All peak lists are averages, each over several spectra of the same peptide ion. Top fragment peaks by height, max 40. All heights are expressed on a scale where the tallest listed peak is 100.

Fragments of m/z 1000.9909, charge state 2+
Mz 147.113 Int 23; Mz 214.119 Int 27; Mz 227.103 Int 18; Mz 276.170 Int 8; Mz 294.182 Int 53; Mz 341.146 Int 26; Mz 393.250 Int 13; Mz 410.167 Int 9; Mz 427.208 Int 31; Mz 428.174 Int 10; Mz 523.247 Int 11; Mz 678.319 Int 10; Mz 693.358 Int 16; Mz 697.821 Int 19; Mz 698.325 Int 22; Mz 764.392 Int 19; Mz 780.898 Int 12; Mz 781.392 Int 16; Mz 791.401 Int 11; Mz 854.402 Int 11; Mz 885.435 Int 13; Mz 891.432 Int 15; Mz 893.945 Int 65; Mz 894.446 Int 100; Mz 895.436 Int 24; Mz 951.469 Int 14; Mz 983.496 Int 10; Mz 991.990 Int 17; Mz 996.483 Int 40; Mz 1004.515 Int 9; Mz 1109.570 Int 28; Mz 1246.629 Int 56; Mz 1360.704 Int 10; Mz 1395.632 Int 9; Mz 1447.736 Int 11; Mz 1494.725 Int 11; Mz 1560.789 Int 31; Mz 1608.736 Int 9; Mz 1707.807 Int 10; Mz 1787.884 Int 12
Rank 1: VNPEN[Deamidated]SIHLTMAGNEVFK - 0.70 / VN[Deamidated]PENSIHLTMAGNEVFK - 0.25
From protein: Beta-ketoacyl-[acyl-carrier-protein] synthase III (fabH, P0A6R0)
Fragment matches under the best match: y1 (147.113) | y2 (294.182) | y3 (393.250) | y6 (693.358) | y7 (764.392) | y8 (895.436) | y9 (996.483) | y10 (1109.570) | y11 (1246.629) | y14^2 (781.392) | b2 (214.119) | b15 (1608.736) | b16 (1707.807) | b16^2 (854.402) | y2-H2O (276.170) | y16-H2O^2 (885.435) | prec-H2O^2 (991.990) | int(PE) (227.103) | int(NPE) (341.146)

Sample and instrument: Sample source (organism): Escherichia coli. The data were collected using HCD fragmentation.